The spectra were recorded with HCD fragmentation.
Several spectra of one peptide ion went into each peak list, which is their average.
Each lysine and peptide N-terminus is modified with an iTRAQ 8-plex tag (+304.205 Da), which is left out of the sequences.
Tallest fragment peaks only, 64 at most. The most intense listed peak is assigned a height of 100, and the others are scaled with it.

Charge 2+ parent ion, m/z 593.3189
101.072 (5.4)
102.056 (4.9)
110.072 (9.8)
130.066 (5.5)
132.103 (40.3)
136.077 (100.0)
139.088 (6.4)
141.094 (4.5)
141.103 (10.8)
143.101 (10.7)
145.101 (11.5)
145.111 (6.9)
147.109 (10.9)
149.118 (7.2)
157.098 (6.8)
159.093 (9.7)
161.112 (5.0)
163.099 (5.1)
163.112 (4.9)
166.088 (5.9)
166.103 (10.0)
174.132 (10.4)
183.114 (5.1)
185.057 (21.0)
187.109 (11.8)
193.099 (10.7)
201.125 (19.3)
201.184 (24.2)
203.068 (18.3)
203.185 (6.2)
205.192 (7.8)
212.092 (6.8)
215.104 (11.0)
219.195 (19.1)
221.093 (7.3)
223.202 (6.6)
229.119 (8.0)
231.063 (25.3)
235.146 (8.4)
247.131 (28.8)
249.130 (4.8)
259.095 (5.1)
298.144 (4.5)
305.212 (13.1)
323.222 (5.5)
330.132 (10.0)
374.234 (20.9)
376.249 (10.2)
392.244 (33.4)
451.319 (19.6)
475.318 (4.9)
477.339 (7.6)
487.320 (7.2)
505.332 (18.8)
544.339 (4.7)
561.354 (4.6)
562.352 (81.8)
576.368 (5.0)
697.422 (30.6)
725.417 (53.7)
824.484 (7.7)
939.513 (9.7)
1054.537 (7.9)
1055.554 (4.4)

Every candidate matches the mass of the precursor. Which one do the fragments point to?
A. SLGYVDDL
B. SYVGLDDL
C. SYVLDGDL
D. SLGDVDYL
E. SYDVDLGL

A. Tally of matched b and y ions: 9 for A, 6 for B, 5 for C, 5 for D and 3 for E.

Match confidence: 99%
Assignments: y1 132.10, imm Y 136.08, VD-CO internal 187.11, GY-CO internal 193.10, DD-CO internal 203.07, VD internal 215.10, GY internal 221.09, y2-H2O 229.12, DD internal 231.06, y2 247.13, whole tag 305.21, VDD internal 330.13, b1 392.24, a2 477.34, b2-H2O 487.32, b2 505.33, b3-H2O 544.34, b3 562.35, a4 697.42, b4 725.42, b5 824.48, b6 939.51, b7 1054.54, b7 M+1 1055.55